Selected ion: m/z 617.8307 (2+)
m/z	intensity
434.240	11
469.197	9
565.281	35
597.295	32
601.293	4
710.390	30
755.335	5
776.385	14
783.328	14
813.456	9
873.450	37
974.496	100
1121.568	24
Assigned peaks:
434.24	y4+
597.30	y5+
710.39	y6+
873.45	y7+
974.50	y8+
1121.57	y9+
Peptide matches:
1. IFTYLYSTAR (very strong, 99%)
Modifications: none | Mass error: +6.0 ppm | Bond coverage: 6 of 9 | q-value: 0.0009 | Measured neutral mass: 1233.647 Da | Stretches of unproven order: S7-R10

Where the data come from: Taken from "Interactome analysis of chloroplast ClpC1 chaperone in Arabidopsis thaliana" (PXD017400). The sample under study is from Arabidopsis thaliana. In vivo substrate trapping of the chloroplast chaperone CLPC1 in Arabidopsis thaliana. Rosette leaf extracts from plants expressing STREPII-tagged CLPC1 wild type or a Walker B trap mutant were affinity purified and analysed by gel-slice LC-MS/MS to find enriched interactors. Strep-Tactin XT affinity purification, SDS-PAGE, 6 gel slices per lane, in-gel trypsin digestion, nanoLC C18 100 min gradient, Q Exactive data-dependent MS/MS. Sample details: material: rosette leaf, StrepTactin affinity eluate. The protease here was trypsin. Instrument of acquisition: Q Exactive.